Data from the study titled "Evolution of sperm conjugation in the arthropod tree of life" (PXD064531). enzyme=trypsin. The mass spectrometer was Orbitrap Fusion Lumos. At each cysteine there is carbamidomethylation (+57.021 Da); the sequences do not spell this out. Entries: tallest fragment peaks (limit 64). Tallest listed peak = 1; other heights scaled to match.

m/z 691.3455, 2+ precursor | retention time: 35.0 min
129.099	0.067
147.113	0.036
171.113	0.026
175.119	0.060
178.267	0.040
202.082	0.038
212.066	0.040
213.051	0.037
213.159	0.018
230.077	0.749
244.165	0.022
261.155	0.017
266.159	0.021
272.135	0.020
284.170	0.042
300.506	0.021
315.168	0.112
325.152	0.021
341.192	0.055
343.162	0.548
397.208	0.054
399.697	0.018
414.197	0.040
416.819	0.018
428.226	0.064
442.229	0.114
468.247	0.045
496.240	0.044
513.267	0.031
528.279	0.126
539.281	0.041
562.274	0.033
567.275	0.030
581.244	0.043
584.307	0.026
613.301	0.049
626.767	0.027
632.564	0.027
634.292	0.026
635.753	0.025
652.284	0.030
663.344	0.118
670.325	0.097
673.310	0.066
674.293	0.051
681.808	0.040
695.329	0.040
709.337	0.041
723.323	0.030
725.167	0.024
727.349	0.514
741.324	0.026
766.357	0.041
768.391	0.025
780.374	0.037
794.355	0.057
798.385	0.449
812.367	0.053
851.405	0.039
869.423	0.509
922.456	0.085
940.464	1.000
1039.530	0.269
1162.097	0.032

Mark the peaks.
147.113  y1
171.113  internal VA
202.082  a2
212.066  b2-H2O
213.051  b2-NH3
213.159  internal LV
230.077  b2
266.159  y2-H2O
284.170  y2
315.168  a3
325.152  b3-H2O
341.192  y3
343.162  b3
399.697  y9²⁺
428.226  y4
442.229  b4
496.240  b5-NH3
513.267  b5
567.275  b6-NH3
584.307  b6
613.301  y6
670.325  y7
709.337  y8-H2O
727.349  y8
780.374  y9-H2O
798.385  y9
851.405  y10-H2O
869.423  y10
922.456  y11-H2O
940.464  y11
1039.530  y12

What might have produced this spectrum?
1. DNLVAAAGGGQSGHK | 0.99

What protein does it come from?
EF-hand domain-containing protein (g.39558, A0A1B6GVS6, Cuerna arida), residues 205 to 219; number of other genes with the same peptide: 1.